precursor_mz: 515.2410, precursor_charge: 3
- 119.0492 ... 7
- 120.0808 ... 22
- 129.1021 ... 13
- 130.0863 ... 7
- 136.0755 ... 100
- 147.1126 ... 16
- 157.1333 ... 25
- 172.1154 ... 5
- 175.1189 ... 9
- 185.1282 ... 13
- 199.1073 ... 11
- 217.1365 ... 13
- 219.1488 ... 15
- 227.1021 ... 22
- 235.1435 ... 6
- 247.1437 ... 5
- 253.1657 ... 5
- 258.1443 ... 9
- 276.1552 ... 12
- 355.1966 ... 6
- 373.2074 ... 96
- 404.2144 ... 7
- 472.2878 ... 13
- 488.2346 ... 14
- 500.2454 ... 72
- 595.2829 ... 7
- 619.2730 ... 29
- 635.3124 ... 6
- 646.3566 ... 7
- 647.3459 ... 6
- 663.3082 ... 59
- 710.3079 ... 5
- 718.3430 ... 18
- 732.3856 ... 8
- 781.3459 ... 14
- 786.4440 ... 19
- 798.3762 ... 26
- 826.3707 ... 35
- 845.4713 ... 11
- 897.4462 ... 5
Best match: LRDDYYVMDPEK [99%]
Formula: C68H102N16O23S
Calculated mass: 1542.7024 Da
Precursor mass error: -0.8 ppm
Matched intensity: 71%
Backbone bonds with an ion: 8 of 11
Neutral mass: 1542.701 Da
Order taken from the database: L1-D4
Annotation: 136.0755 imm(Y); 373.2074 y(3); 500.2454 b(4); 663.3082 b(5); 826.3707 b(6); 619.2730 y(5); 798.3762 a(6); 227.1021 int(PE); 718.3430 y(6); 147.1126 y(1); 488.2346 y(4); 129.1021 y(1)-H2O; 276.1552 y(2); 199.1073 int(PE-CO); 258.1443 y(2)-H2O; 130.0863 y(1)-NH3; 635.3124 a(5); 355.1966 y(3)-H2O; 253.1657 b(2)-NH3

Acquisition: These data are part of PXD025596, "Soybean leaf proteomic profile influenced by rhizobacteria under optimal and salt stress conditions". Organism: Glycine max. Sample details: material: leaf; setting: growth chamber, vermiculite; time: 28 days after planting. The digest was prepared with trypsin. Instrument used: Q Exactive HF.